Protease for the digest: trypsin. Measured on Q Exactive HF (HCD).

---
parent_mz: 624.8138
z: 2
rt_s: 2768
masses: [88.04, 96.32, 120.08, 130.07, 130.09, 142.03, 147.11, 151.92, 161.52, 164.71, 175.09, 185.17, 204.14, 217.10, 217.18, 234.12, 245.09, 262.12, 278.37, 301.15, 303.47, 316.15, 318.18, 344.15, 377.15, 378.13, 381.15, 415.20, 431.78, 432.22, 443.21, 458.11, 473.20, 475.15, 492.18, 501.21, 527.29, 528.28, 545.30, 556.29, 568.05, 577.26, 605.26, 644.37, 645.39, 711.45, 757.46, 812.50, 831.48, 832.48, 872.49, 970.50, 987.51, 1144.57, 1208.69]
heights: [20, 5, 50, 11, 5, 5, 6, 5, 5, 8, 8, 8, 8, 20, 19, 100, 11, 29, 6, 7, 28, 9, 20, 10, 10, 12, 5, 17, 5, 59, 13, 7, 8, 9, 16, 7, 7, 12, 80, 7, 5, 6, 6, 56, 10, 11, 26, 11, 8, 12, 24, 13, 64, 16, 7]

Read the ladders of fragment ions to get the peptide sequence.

Precursor: m/z 624.8138; charge: 2+; neutral mass: 1247.613 Da.

y-ion series, C-terminus onward, starting at 19.018 (water plus a proton):
y1 147.11: +128.09 = K
y2 204.14: +57.03 = G
y3 318.18: +114.04 = N
y4 432.22: +114.04 = N
y5 545.30: +113.08 = L/I
y6 644.37: +99.07 = V
y7 757.46: +113.09 = L/I
y8 872.49: +115.03 = D
y9 987.51: +115.02 = D
Intact peptide (MH+) less the final y ion: 261.11 = a mass that would fit F + N

b series, N-terminal end first, starting from the mass of a proton (1.007):
b2 262.12: +261.11 = a mass that would fit F + N
b3 377.15: +115.03 = D
b4 492.18: +115.03 = D
b5 605.26: +113.08 = L/I

Reading, N- to C-terminus: <gap 261.11>DDLVLNNGK (unresolved stretches are given as masses). Read L as L or I.

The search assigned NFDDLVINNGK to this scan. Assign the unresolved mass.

The gap of 261.11 is NF, calculated 261.111.
Whole peptide: calculated 1247.615 Da, measured 1247.613.

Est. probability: 0.99
Annotation:
m/z 88.04: imm D
m/z 120.08: imm F
m/z 130.09: y1-NH3
m/z 147.11: y1
m/z 204.14: y2
m/z 234.12: a2
m/z 245.09: b2-NH3
m/z 262.12: b2
m/z 301.15: y3-NH3
m/z 318.18: y3
m/z 344.15: internal DDL
m/z 377.15: b3
m/z 378.13: internal FDD
m/z 415.20: y4-NH3
m/z 432.22: y4
m/z 443.21: internal DDLV
m/z 475.15: b4-NH3
m/z 492.18: b4
m/z 528.28: y5-NH3
m/z 545.30: y5
m/z 577.26: a5
m/z 605.26: b5
m/z 644.37: y6
m/z 757.46: y7
m/z 872.49: y8
m/z 987.51: y9